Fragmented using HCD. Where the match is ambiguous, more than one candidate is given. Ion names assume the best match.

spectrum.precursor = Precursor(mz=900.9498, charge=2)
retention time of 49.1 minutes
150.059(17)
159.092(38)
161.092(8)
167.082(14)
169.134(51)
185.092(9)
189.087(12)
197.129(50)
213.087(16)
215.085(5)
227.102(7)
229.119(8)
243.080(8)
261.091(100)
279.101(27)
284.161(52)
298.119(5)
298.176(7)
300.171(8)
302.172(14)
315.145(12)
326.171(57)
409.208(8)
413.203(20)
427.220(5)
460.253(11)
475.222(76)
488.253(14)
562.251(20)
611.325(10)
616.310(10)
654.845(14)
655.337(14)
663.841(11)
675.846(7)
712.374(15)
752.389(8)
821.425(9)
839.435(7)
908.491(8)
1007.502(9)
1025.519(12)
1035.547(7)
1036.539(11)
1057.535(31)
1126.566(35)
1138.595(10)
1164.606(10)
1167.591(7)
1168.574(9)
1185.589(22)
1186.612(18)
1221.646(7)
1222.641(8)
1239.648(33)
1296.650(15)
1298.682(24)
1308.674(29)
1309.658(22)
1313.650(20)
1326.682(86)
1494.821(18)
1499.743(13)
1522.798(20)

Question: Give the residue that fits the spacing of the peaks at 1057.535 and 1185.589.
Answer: gap=128.054; residue=glutamine (Q); residue mass=128.059

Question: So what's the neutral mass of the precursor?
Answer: 1799.885 Da [(m/z − 1.00728) × 2].

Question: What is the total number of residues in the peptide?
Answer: It has 15 residues.

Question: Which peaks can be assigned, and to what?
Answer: {"150.059": "y1", "279.101": "y2", "475.222": "y4", "562.251": "y5", "1057.535": "y9", "1185.589": "y10", "1313.650": "y11", "1499.743": "y12", "189.087": "b2", "302.172": "b3", "488.253": "b4", "616.310": "b5", "1126.566": "b9", "1239.648": "b10", "1326.682": "b11", "663.841": "b11++", "712.374": "b12++", "1522.798": "b13", "261.091": "y2-H2O", "1167.591": "y10-H2O", "1168.574": "y10-NH3", "284.161": "b3-H2O", "1221.646": "b10-H2O", "611.325": "b10-H2O++", "1308.674": "b11-H2O", "1309.658": "b11-NH3", "654.845": "b11-H2O++", "655.337": "b11-NH3++", "161.092": "a2", "460.253": "a4", "1298.682": "a11", "167.082": "int SP-H2O", "169.134": "int PV-CO", "185.092": "int SP", "197.129": "int PV", "227.102": "int PE", "229.119": "int VE", "298.176": "int LSP", "300.171": "int LW", "315.145": "int WQ", "326.171": "int PVE", "413.203": "int SPVE", "427.220": "int PELS", "159.092": "imm(W)", "1222.641": "b10-H2O iso1"}

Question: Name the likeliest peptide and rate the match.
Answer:
* TSLWQQRPELSPVEM [99%]